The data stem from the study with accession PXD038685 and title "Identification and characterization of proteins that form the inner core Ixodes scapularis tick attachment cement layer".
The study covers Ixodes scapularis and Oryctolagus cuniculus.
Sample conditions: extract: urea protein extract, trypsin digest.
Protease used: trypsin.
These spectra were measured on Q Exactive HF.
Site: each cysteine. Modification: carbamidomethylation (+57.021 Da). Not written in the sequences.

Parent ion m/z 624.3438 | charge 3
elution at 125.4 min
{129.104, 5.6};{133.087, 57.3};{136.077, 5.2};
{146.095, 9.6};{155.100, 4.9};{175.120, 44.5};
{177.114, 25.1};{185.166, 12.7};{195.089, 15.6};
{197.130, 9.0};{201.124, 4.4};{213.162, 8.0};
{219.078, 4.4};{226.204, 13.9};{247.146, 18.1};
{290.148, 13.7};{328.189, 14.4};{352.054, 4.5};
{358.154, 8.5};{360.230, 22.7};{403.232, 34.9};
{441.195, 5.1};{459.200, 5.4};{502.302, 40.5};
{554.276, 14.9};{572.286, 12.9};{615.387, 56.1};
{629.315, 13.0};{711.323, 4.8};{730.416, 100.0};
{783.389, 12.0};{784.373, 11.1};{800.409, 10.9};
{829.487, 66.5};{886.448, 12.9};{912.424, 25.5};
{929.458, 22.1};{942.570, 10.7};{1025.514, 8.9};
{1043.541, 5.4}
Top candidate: GHYTIGK(carb)EIVDLVLDR
Reliability: probable
Chemical formula: C83H135N23O26; Matched intensity: 72%; Bonds covered: 14 of 15; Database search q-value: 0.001; Precursor neutral mass: 1870.010 Da; Stretches of unproven order: G1-H2
What each peak is: 136.077 immonium Y; 175.120 y1; 185.166 internal-IV-CO; 195.089 b2; 213.162 internal-IV; 290.148 y2; 328.189 internal-IVD; 358.154 b3; 403.232 y3; 441.195 b4-H2O; 459.200 b4; 502.302 y4; 554.276 b5-H2O; 572.286 b5; 615.387 y5; 629.315 b6; 730.416 y6; 783.389 b7-NH3; 800.409 b7; 829.487 y7; 912.424 b8-NH3; 929.458 b8; 942.570 y8; 1025.514 b9-NH3